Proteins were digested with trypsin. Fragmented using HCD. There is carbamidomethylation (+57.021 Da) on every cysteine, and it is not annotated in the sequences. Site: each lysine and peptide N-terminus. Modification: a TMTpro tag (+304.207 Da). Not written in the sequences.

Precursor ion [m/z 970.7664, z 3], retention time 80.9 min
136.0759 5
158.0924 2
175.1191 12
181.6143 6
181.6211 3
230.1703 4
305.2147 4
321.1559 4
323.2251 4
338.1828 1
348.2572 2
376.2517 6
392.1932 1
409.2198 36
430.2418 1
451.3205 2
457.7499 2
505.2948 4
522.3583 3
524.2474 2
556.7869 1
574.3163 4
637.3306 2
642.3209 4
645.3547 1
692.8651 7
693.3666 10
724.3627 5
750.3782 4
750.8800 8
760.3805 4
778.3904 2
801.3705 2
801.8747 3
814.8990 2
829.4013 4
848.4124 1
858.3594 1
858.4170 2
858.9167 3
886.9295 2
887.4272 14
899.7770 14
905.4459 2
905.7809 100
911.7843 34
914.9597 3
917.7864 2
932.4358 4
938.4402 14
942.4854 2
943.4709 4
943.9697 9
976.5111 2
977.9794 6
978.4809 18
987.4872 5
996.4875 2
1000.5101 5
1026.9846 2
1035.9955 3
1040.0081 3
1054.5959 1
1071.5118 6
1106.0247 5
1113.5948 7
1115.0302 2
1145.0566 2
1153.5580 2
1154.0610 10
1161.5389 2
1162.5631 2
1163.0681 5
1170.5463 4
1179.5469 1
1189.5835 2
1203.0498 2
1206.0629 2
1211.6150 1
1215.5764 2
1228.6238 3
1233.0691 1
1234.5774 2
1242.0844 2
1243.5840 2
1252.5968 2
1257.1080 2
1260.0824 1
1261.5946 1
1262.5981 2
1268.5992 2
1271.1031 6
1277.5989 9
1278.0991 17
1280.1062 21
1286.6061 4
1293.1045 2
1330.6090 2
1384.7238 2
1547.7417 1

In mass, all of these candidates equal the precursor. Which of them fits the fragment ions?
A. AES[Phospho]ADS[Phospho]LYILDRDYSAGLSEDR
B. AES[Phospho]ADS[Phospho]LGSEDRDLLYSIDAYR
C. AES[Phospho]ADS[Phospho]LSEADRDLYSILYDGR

B - AES[Phospho]ADS[Phospho]LGSEDRDLLYSIDAYR.

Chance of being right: 0.99
Annotated peaks: 175.1191: y1, 338.1828: y2, 409.2198: y3, 524.2474: y4, 637.3306: y5, 724.3627: y6, 887.4272: y7, 1000.5101: y8, 1113.5948: y9, 1228.6238: y10, 1384.7238: y11, 692.8651: y11++, 750.3782: y12++, 814.8990: y13++, 858.4170: y14++, 886.9295: y15++, 943.4709: y16++, 376.2517: b1, 505.2948: b2, 858.3594: b5, 158.0924: y1-NH3, 321.1559: y2-NH3, 392.1932: y3-NH3, 977.9794: y17-H3PO4++, 574.3163: b3-H3PO4, 645.3547: b4-H3PO4, 760.3805: b5-H3PO4, 348.2572: a1, 136.0759: immonium Y, 305.2147: intact tag, 693.3666: y11++ isotope, 858.9167: y14++ isotope